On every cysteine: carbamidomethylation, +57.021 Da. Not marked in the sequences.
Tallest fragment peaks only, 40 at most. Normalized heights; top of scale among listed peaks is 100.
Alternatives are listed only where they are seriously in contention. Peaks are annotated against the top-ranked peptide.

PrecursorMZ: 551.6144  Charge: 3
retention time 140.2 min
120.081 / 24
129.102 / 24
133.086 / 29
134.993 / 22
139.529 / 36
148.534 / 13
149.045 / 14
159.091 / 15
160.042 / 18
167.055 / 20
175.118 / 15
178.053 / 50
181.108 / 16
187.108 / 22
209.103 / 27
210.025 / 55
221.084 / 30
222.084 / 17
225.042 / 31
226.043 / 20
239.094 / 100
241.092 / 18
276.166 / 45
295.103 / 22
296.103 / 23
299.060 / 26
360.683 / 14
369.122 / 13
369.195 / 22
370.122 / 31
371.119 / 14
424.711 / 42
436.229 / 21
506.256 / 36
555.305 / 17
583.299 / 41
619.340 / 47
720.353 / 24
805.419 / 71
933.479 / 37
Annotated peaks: [(175.118, "y_1"), (276.166, "y_2"), (506.256, "y_4"), (619.340, "y_5"), (805.419, "y_6"), (933.479, "y_7"), (209.103, "b_2"), (436.229, "b_4"), (583.299, "b_5"), (720.353, "b_6"), (360.683, "b_6 2+"), (424.711, "b_7 2+"), (181.108, "a_2"), (555.305, "a_5"), (120.081, "Imm-F"), (159.091, "Imm-W")]
Sequence: HANLFHQWLTETR (prob. 99%)
Modifications: none; Molecular formula: C75H109N23O20; Calculated monoisotopic mass: 1651.8219 Da; Mass error: -0.3 ppm; Bond coverage: 9 of 12; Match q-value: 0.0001; Source protein: Spectrin alpha chain (alpha-Spec, P13395); Position in protein: 2161-2173; Protein's organism: Drosophila melanogaster; Observed mass: 1651.821 Da

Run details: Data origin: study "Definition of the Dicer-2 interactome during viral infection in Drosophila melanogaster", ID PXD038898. The origin of the sample is Drosophila melanogaster. The sample: material: whole adult flies; extract: anti-GFP immunoprecipitate. Digestion was done with trypsin. Tandem mass spectra were obtained on Q Exactive.